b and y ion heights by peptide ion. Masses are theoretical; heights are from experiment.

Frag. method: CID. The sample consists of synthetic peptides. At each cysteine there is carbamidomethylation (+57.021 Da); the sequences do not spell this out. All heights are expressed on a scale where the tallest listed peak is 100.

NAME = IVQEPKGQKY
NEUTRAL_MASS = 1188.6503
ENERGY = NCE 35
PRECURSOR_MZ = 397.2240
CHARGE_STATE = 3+
Peak m/z	rel. int.	Annotation
182.081	2	y_1
213.160	14	b_2
341.218	1	b_3
360.706	14	y_6++
470.261	2	b_4
489.256	100	y_8++
495.256	1	y_4
504.795	3	b_9++
538.790	55	y_9++
720.404	2	y_6
$$$$

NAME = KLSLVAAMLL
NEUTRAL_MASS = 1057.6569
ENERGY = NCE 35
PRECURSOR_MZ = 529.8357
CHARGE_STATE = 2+
Peak m/z	rel. int.	Annotation
242.186	3	b_2
245.186	30	y_2
329.218	1	b_3
342.226	2	b_7++
376.226	17	y_3
407.746	17	b_8++
442.302	10	b_4
447.264	9	y_4
464.288	100	b_9++
518.301	24	y_5
541.371	32	b_5
612.408	14	b_6
617.369	4	y_6
683.445	28	b_7
730.453	1	y_7
814.486	67	b_8
817.485	1	y_8
927.570	50	b_9
$$$$

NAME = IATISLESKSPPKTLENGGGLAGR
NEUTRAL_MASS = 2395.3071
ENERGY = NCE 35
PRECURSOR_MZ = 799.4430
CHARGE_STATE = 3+
Peak m/z	rel. int.	Annotation
286.176	5	b_3
303.178	2	y_3
399.260	2	b_4
415.709	1	y_9++
416.262	2	y_4
473.283	4	y_5
486.292	2	b_5
530.305	7	y_6
564.319	2	b_11++
586.823	1	y_12++
587.326	16	y_7
599.376	2	b_6
635.349	9	y_13++
676.893	2	b_13++
683.875	53	y_14++
701.369	29	y_8
727.417	65	b_14++
728.419	15	b_7
783.959	4	b_15++
791.439	9	y_16++
815.451	2	b_8
830.411	25	y_9
834.955	41	y_17++
848.480	6	b_16++
899.476	44	y_18++
905.501	7	b_17++
934.012	2	b_18++
943.496	26	y_10
956.018	39	y_19++
962.523	2	b_19++
991.034	15	b_20++
999.534	100	y_20++
1030.578	22	b_10
1044.543	22	y_11
1047.576	6	b_21++
1056.076	30	y_21++
1083.094	3	b_22++
1106.600	41	y_22++
1111.605	3	b_23++
1127.631	1	b_11
1142.119	3	y_23++
1172.638	2	y_12
1269.691	5	y_13
1352.778	2	b_13
1366.744	7	y_14
1453.776	3	y_15
$$$$

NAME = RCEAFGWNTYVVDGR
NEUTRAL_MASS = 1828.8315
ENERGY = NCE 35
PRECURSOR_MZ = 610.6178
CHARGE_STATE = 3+
Peak m/z	rel. int.	Annotation
175.119	1	y_1
232.140	19	y_2
259.113	2	b_4++
273.156	2	y_5++
347.167	23	y_3
354.687	8	y_6++
361.158	3	b_6++
405.211	6	y_7++
446.236	72	y_4
454.198	33	b_7++
462.233	6	y_8++
511.219	15	b_8++
517.219	8	b_4
545.304	100	y_5
555.272	4	y_9++
561.743	38	b_9++
583.783	10	y_10++
643.275	80	b_10++
657.317	4	y_11++
664.287	15	b_5
692.836	79	y_12++
708.367	42	y_6
721.309	20	b_6
742.343	38	b_12++
799.856	13	b_13++
809.415	18	y_7
828.367	5	b_14++
837.372	2	y_14++
907.388	24	b_7
923.458	7	y_8
1021.431	13	b_8
1122.479	4	b_9
$$$$

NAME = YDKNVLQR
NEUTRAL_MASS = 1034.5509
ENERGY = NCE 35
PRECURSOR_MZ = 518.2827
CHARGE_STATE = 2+
Peak m/z	rel. int.	Annotation
175.119	18	y_1
258.169	2	y_4++
261.121	1	b_4++
279.098	9	b_2
303.178	21	y_2
315.190	1	y_5++
367.198	2	b_6++
379.238	100	y_6++
407.193	9	b_3
416.262	56	y_3
431.227	5	b_7++
436.751	32	y_7++
515.330	3	y_4
620.304	18	b_5
629.373	98	y_5
733.388	9	b_6
757.468	22	y_6
861.446	9	b_7
872.495	4	y_7
$$$$

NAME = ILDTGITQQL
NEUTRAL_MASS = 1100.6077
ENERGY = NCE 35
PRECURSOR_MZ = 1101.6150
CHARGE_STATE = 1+
Peak m/z	rel. int.	Annotation
342.202	2	b_3
388.219	2	y_3
443.250	1	b_4
489.267	16	y_4
500.271	9	b_5
602.351	2	y_5
613.356	23	b_6
659.372	7	y_6
714.403	17	b_7
760.420	19	y_7
842.462	55	b_8
875.447	16	y_8
970.520	100	b_9
988.531	6	y_9
$$$$

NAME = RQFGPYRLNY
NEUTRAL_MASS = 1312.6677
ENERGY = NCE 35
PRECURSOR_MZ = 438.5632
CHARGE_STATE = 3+
Peak m/z	rel. int.	Annotation
182.081	7	y_1
245.132	6	b_4++
285.167	3	b_2
293.658	1	b_5++
296.124	1	y_2
375.190	1	b_6++
409.208	1	y_3
413.216	9	y_6++
432.235	3	b_3
453.241	3	b_7++
489.257	9	b_4
509.783	5	b_8++
565.309	2	y_4
566.804	100	b_9++
579.291	2	y_9++
728.373	2	y_5
825.425	3	y_6
$$$$

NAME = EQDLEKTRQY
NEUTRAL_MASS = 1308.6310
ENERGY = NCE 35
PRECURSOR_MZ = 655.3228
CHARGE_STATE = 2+
Peak m/z	rel. int.	Annotation
258.108	13	b_2
310.140	10	y_2
373.135	12	b_3
412.717	5	y_6++
422.706	2	b_7++
466.241	40	y_3
469.259	73	y_7++
486.219	5	b_4
500.757	5	b_8++
526.772	72	y_8++
564.786	100	b_9++
567.289	72	y_4
615.262	27	b_5
$$$$

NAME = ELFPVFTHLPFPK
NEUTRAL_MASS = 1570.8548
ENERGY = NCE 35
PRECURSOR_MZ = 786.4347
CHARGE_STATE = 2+
Peak m/z	rel. int.	Annotation
243.134	3	b_2
244.166	5	y_2
390.202	2	b_3
391.234	1	y_3
488.287	17	y_4
493.777	4	y_8++
543.311	1	y_9++
586.324	2	b_5
591.837	100	y_10++
601.371	7	y_5
665.371	61	y_11++
713.382	1	b_12++
721.913	2	y_12++
733.392	2	b_6
738.430	8	y_6
834.440	1	b_7
839.477	14	y_7
971.499	3	b_8
986.546	21	y_8
1084.583	12	b_9
1085.614	10	y_9
1182.667	53	y_10
1328.704	7	b_11
1329.735	9	y_11
$$$$

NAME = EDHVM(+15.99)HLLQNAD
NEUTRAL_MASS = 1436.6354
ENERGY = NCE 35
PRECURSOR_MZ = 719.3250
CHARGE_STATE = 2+
Peak m/z	rel. int.	Annotation
245.077	1	b_2
319.125	8	y_3
382.136	3	b_3
447.183	11	y_4
481.204	4	b_4
496.237	3	b_8++
528.761	3	y_9++
560.267	14	y_5
597.290	11	y_10++
617.288	51	b_10++
628.240	7	b_5
652.806	100	b_11++
654.804	20	y_11++
673.352	18	y_6
765.298	7	b_6
810.410	8	y_7
878.383	15	b_7
957.446	10	y_8
991.467	39	b_8
1056.514	3	y_9
1119.525	24	b_9
$$$$

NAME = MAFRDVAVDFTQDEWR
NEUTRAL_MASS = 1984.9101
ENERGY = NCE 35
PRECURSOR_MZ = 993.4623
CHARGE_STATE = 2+
Peak m/z	rel. int.	Annotation
361.198	22	y_2
490.241	30	y_3
506.254	5	b_4
605.268	5	y_4
621.281	21	b_5
720.350	4	b_6
733.326	2	y_5
791.387	7	b_7
818.889	3	y_13++
834.374	7	y_6
890.455	15	b_8
892.424	7	y_14++
906.406	4	b_15++
927.942	3	y_15++
981.442	92	y_7
1005.482	100	b_9
1096.469	16	y_8
1152.551	5	b_10
1195.538	8	y_9
1253.598	3	b_11
1266.575	13	y_10
1365.643	19	y_11
1381.657	4	b_12
1480.670	9	y_12
1496.684	50	b_13
1625.726	26	b_14
1811.806	5	b_15
$$$$

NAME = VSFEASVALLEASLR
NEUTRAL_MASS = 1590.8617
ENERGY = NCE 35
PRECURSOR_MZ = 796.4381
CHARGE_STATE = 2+
Peak m/z	rel. int.	Annotation
288.203	2	y_2
375.235	8	y_3
446.272	12	y_4
463.219	3	b_4
486.298	3	y_9++
534.256	8	b_5
575.315	21	y_5
621.288	7	b_6
629.854	1	y_12++
688.399	23	y_6
703.388	12	y_13++
720.356	25	b_7
746.904	3	y_14++
801.483	18	y_7
872.520	100	y_8
904.477	10	b_9
971.588	30	y_9
1017.562	11	b_10
1058.620	32	y_10
1129.658	17	y_11
1146.604	7	b_11
1217.641	7	b_12
1258.700	4	y_12
1304.673	2	b_13
1417.757	1	b_14
$$$$

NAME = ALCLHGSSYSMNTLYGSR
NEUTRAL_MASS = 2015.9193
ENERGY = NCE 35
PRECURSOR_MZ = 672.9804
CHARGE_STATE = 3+
Peak m/z	rel. int.	Annotation
262.151	5	y_2
298.164	1	y_5++
319.172	24	y_3
326.665	1	b_6++
345.159	3	b_3
348.687	2	y_6++
370.181	2	b_7++
405.709	5	y_7++
413.697	5	b_8++
458.243	2	b_4
471.229	5	y_8++
482.236	84	y_4
495.229	7	b_9++
514.745	5	y_9++
538.745	22	b_10++
595.302	49	b_5
596.277	14	y_10++
604.265	17	b_11++
639.793	6	y_11++
652.324	21	b_6
661.287	100	b_12++
696.367	18	y_6
711.811	37	b_13++
739.356	5	b_7
768.353	43	b_14++
780.349	2	y_14++
810.410	24	y_7
826.388	6	b_8
836.891	3	y_15++
849.884	25	b_15++
878.395	14	b_16++
916.906	3	y_16++
921.911	7	b_17++
941.451	6	y_8
989.451	10	b_9
1028.483	6	y_9
1076.483	13	b_10
1191.546	1	y_10
1207.523	7	b_11
1321.566	4	b_12
$$$$